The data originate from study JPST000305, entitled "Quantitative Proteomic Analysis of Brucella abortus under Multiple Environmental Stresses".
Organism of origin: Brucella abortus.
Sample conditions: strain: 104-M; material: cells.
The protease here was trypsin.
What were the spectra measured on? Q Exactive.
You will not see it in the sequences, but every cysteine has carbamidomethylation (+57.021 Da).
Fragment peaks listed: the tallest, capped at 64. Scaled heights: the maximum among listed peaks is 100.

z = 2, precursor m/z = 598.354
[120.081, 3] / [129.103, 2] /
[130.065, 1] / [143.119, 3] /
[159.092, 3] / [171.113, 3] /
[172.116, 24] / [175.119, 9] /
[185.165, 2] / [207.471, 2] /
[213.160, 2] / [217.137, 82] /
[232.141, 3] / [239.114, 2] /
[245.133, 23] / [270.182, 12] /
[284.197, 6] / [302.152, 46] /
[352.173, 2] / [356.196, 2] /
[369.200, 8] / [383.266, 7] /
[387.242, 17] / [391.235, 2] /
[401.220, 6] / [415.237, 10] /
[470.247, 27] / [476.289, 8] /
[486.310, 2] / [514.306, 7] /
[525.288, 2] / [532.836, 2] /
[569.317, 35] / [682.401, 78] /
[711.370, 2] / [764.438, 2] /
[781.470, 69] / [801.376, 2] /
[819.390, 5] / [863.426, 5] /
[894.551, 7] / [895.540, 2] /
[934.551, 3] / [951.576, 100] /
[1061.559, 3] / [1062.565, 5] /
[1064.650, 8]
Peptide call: MIGLVLVTHGR
Chance of being right: 0.99
Modifications: none; Chemical formula: C53H94N16O13S; Calculated monoisotopic mass: 1194.6907 Da; Intensity explained: 89%; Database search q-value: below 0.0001; Protein match: PTS system, IIA component (BruAb1_2069, Q57AG5); Protein positions: 1-11; Protein's organism: Brucella abortus
Marked peaks:
143.119 internal-IG-CO
171.113 internal-IG
175.119 y1
185.165 internal-LV-CO
213.160 internal-LV
217.137 a2
232.141 y2
239.114 internal-TH
245.133 b2
270.182 internal-GLV
284.197 internal-IGL
302.152 b3
352.173 y3-NH3
369.200 y3
383.266 internal-IGLV
387.242 a4
391.235 y7++
415.237 b4
470.247 y4
476.289 y9++
486.310 a5
514.306 b5
532.836 y10++
569.317 y5
682.401 y6
764.438 y7-NH3
781.470 y7
894.551 y8
934.551 y9-NH3
951.576 y9
1064.650 y10